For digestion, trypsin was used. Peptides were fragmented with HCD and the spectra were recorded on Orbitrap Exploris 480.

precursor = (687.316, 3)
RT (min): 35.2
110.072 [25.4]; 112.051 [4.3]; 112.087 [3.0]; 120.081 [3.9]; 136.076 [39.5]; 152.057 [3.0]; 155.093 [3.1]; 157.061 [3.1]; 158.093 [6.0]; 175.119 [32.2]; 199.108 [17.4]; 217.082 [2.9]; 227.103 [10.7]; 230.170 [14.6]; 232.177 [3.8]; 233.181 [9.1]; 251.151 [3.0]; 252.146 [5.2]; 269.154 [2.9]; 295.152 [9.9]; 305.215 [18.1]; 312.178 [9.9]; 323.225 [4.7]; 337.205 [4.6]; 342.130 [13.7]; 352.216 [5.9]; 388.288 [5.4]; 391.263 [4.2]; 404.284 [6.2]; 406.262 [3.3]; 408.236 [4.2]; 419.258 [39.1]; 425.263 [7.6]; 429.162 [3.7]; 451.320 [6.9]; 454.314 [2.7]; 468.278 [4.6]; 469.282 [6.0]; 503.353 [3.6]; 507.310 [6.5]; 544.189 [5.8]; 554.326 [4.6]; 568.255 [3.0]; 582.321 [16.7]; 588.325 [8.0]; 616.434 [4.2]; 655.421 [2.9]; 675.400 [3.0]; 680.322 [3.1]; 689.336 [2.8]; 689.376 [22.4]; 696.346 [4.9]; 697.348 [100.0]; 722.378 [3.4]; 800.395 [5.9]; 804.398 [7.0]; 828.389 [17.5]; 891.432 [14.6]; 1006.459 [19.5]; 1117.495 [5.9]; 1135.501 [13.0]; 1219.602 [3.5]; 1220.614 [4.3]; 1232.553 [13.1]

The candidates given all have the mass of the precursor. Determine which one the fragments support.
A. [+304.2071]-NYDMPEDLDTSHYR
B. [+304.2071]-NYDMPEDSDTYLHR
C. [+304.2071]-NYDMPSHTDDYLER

Option B: [+304.2071]-NYDMPEDSDTYLHR. b and y ions matched: 10 for A, 15 for B and 8 for C.

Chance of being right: 0.99
Ion assignments:
175.119: y1
312.178: y2
425.263: y3
588.325: y4
689.376: y5
804.398: y6
891.432: y7
1006.459: y8
1135.501: y9
568.255: y9++
1232.553: y10
419.258: b1
582.321: b2
697.348: b3
828.389: b4
158.093: y1-NH3
295.152: y2-NH3
408.236: y3-NH3
1117.495: y9-H2O
680.322: b3-NH3
391.263: a1
554.326: a2
800.395: a4
199.108: internal PE-CO
217.082: internal DT
227.103: internal PE
251.151: internal LH
342.130: internal PED
429.162: internal PEDS
544.189: internal PEDSD
110.072: H immonium
112.087: R-NH3 immonium
136.076: Y immonium
305.215: cleaved tag